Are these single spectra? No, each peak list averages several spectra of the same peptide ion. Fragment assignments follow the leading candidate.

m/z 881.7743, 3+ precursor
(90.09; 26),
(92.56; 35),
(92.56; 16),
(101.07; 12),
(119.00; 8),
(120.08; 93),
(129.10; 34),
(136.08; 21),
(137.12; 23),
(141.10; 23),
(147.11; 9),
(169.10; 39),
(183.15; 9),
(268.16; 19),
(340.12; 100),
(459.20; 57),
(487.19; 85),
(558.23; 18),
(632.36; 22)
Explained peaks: y1 +K = 147.11, y6 = 632.36, b3 +E(pyro)NN = 340.12, b4 +F = 487.19, b5 +A = 558.23, y1-H2O = 129.10, a4 = 459.20, internal PA-CO = 141.10, internal PA = 169.10, internal PAV = 268.16, immonium F = 120.08
Likeliest peptide: E(pyro)NNFALPAVNCVGTDSINAVLETAAK (prob. 0.60)

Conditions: The sample was obtained from Escherichia coli. Which fragmentation method? HCD.